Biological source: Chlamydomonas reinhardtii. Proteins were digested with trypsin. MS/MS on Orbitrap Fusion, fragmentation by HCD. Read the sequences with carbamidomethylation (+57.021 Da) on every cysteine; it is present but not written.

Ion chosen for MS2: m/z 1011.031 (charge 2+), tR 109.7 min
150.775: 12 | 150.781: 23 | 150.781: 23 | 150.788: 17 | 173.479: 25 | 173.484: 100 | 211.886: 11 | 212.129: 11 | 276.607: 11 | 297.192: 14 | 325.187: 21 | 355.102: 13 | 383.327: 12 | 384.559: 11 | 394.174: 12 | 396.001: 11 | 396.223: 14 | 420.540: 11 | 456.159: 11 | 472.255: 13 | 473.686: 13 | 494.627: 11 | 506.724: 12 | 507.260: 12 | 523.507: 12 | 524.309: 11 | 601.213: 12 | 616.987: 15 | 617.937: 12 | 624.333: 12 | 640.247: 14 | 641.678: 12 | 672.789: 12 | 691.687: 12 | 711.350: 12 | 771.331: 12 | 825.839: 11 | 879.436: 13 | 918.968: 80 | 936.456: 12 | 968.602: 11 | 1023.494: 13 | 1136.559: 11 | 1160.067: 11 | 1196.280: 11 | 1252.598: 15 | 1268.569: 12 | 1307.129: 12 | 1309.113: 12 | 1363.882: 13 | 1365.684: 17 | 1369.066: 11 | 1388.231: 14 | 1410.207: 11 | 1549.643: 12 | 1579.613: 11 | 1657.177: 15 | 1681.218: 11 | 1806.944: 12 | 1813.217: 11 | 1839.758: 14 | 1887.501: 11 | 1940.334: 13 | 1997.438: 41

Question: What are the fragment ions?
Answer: 394.174 -> y3 +SCK | 507.260 -> y4 +L | 711.350 -> y6 +GF | 879.436 -> y8 +PA | 936.456 -> y9 +G | 1023.494 -> y10 +S | 1252.598 -> y12 +TQ | 1365.684 -> y13 +I | 918.968 -> y18^2+ | 396.223 -> b5

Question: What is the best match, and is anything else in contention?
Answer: LAPGGIFITQSGPAGFLSCK
Estimated confidence: 99%

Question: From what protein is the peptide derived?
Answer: thermospermine synthase (SPS1m, D5LAY0), residues 188 to 207; it is shared, with other genes numbering 1.

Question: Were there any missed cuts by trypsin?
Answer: Count: 0.

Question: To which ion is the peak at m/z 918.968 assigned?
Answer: The peak at m/z 918.968 comes from y18^2+, that is, the last 18 residues (PGGIFITQSGPAGFLSCK), charge 2+.